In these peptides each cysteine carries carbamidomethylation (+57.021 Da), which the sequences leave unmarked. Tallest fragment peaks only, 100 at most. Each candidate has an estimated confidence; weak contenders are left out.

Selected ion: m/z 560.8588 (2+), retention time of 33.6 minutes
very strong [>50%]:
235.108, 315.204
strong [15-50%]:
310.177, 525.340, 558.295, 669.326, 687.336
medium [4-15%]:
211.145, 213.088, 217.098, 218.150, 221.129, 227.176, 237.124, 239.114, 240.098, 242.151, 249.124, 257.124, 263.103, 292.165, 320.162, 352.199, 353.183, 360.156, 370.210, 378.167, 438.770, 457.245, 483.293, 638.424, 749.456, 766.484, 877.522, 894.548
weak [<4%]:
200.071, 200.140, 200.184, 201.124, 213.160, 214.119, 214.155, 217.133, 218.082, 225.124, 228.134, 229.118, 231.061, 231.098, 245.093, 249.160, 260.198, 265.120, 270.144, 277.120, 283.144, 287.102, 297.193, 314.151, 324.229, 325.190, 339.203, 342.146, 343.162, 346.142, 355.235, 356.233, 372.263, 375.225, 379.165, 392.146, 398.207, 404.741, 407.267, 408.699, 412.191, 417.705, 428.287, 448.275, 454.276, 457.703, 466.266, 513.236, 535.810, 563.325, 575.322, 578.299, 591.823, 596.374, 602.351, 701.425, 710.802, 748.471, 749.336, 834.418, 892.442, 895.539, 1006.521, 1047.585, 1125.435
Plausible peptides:
1. LLQQIPIPAK (confidence 99%)
Monoisotopic mass: 1119.7016 Da
Mass error: +1.3 ppm
Matched intensity: 29%
Cleavages seen: 7 of 9
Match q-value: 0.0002
Protein match: Regucalcin (LOC128201539, A0ABM3MTW5)
Observed mass: 1119.703 Da
Residues whose order the peaks leave open: A9-K10
Assignments:
ion	m/z
y2-H2O+	200.140
y2-NH3+	201.124
y2+	218.150
b2+	227.176
y3-H2O+	297.193
y3+	315.204
int. IPI	324.229
int. QIP	339.203
b3+	355.235
int. LQQ	370.210
y4+	428.287
b4-NH3+	466.266
b4+	483.293
y5+	525.340
b5+	596.374
y6+	638.424
y7-NH3+	749.456
y7+	766.484
y8-NH3+	877.522
y8+	894.548

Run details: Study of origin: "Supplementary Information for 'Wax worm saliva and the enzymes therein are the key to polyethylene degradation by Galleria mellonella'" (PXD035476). Biological source: Galleria mellonella. The sample: material: saliva; time: larva; medium: beeswax. Cleavage enzyme: trypsin. The data come from Q Exactive HF.